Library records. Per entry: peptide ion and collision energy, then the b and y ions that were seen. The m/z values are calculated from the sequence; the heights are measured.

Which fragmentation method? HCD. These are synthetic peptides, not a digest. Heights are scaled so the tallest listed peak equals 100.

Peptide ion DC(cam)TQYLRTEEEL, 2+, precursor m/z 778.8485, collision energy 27
{132.102, 32} (y1)
{261.145, 18} (y2)
{276.065, 100} (b2)
{377.113, 24} (b3)
{390.187, 11} (y3)
{469.213, 4} (b7²⁺)
{505.171, 25} (b4)
{584.259, 10} (b9²⁺)
{620.277, 5} (y5)
{641.320, 5} (y10²⁺)
{648.780, 24} (b10²⁺)
{668.234, 39} (b5)
{713.301, 17} (b11²⁺)
{776.378, 82} (y6)
{781.319, 13} (b6)
{889.463, 72} (y7)
{937.420, 40} (b7)
{1038.467, 10} (b8)
{1052.526, 92} (y8)
{1167.510, 38} (b9)
{1180.584, 40} (y9)
{1281.632, 39} (y10)
{1296.552, 38} (b10)
{1425.595, 8} (b11)

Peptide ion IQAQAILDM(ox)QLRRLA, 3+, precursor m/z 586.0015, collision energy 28
{242.150, 22} (b2)
{313.187, 5} (b3)
{452.263, 4} (y7²⁺)
{509.777, 2} (y8²⁺)
{566.319, 7} (y9²⁺)
{622.861, 7} (y10²⁺)
{658.379, 15} (y11²⁺)
{722.409, 17} (y12²⁺)
{757.927, 100} (y13²⁺)
{821.956, 15} (y14²⁺)

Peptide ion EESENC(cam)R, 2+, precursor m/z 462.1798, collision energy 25
{175.119, 14} (y1)
{259.092, 19} (b2)
{333.137, 52} (y5²⁺)
{335.150, 29} (y2)
{449.193, 89} (y3)
{578.235, 28} (y4)
{665.267, 100} (y5)

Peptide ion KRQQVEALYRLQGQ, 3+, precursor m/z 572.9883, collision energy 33
{147.076, 51} (y1)
{204.098, 49} (y2)
{207.135, 5} (b3²⁺)
{271.164, 25} (b4²⁺)
{285.203, 6} (b2)
{320.698, 28} (b5²⁺)
{332.156, 4} (y3)
{385.219, 44} (b6²⁺)
{420.738, 52} (b7²⁺)
{439.248, 3} (y7²⁺)
{445.241, 4} (y4)
{477.280, 21} (b8²⁺)
{541.320, 24} (b4)
{558.812, 4} (b9²⁺)
{601.342, 29} (y5)
{636.862, 37} (b10²⁺)
{640.389, 13} (b5)
{693.404, 17} (b11²⁺)
{757.434, 69} (b12²⁺)
{764.405, 100} (y6)
{769.432, 22} (b6)
{785.944, 43} (b13²⁺)
{840.469, 19} (b7)
{877.489, 44} (y7)
{948.526, 55} (y8)
{953.553, 5} (b8)
{1077.569, 27} (y9)
{1176.637, 2} (y10)

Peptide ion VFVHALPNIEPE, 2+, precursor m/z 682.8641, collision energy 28
{148.060, 9} (y1)
{245.113, 100} (y2)
{374.156, 2} (y3)
{439.748, 3} (b8²⁺)
{483.271, 3} (b4)
{496.290, 1} (b9²⁺)
{554.309, 10} (b5)
{667.393, 25} (b6)
{698.336, 2} (y6)
{878.488, 8} (b8)
{991.572, 6} (b9)
{1120.615, 37} (b10)

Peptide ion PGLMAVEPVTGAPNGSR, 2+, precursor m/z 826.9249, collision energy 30
{155.081, 17} (b2)
{175.119, 3} (y1)
{268.166, 34} (b3)
{399.206, 12} (b4)
{470.243, 29} (b5)
{530.268, 9} (y5)
{569.312, 13} (b6)
{601.305, 1} (y6)
{658.327, 6} (y7)
{698.354, 14} (b7)
{759.374, 8} (y8)
{795.407, 1} (b8)
{858.443, 3} (y9)
{955.496, 100} (y10)
{1084.538, 44} (y11)
{1183.607, 27} (y12)
{1254.644, 22} (y13)
{1385.684, 9} (y14)